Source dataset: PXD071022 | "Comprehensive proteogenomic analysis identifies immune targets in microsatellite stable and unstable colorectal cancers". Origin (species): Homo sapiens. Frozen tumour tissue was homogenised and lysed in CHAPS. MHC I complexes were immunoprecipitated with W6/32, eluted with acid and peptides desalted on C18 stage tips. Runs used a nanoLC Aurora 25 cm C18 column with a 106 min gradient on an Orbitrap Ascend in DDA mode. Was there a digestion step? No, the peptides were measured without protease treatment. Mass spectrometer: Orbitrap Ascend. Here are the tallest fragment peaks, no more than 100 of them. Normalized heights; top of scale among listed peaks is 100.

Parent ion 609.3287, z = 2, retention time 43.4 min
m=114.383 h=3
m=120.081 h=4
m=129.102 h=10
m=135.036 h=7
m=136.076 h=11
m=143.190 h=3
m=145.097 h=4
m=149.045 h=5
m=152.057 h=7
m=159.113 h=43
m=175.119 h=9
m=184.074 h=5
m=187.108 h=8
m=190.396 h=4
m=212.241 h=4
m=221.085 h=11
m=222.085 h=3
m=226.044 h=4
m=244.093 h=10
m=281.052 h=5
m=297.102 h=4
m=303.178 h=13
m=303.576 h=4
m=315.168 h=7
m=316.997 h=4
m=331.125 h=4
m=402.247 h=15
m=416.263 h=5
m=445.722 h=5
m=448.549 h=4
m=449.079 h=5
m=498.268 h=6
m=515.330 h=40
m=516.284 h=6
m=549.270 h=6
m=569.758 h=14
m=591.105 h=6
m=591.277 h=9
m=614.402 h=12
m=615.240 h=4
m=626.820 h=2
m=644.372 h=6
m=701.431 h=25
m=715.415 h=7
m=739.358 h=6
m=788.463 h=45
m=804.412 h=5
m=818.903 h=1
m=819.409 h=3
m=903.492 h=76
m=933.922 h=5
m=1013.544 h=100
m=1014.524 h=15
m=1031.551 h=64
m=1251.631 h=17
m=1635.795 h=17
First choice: SVQDSSVLVQR
Estimated probability: 0.99
PTMs: none
Calculated monoisotopic mass: 1216.6412 Da
Error: +1.4 ppm
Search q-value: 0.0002
Neutral mass: 1216.643 Da
Identified fragments: y1 at 175.12, y2 at 303.18, y3 at 402.25, y4 at 515.33, y5 at 614.40, y6 at 701.43, y7 at 788.46, y8 at 903.49, y9 at 1031.55, y9^2+ at 516.28, b2 at 187.11, b3 at 315.17, y9-H2O at 1013.54, y9-NH3 at 1014.52, a2 at 159.11, internal QD at 244.09, internal QDS at 331.13